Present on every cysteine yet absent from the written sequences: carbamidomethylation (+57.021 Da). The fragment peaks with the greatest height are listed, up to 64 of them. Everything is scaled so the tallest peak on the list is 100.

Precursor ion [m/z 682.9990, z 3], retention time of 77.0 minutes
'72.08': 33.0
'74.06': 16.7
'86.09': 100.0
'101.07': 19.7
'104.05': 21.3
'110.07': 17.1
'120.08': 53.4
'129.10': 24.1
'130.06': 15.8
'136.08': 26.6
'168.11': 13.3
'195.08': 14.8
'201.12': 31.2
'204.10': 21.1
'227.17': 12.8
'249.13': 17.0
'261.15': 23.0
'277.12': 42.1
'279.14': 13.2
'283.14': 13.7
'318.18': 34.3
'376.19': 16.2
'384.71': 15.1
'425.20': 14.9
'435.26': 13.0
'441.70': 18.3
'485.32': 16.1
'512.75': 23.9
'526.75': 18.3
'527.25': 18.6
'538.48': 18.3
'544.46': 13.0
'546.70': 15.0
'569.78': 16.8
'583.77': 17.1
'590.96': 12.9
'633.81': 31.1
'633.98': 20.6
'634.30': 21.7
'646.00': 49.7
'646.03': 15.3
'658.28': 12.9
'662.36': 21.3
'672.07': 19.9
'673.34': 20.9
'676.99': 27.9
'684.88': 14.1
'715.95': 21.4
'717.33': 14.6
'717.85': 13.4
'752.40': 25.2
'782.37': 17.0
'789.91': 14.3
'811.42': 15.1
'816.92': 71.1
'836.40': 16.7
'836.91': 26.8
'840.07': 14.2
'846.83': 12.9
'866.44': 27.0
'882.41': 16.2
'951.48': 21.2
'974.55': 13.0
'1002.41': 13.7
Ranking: no reliable match
Neutral mass: 2045.975 Da

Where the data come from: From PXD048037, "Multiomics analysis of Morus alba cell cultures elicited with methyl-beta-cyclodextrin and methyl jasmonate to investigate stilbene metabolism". The sample is from Morus alba. Conditions of this sample: material: suspension culture cells; extract: total protein, phenol extraction, tryptic digest. The protease used was trypsin. Precursors were fragmented using CID; instrument: 6550 iFunnel Q-TOF LC/MS.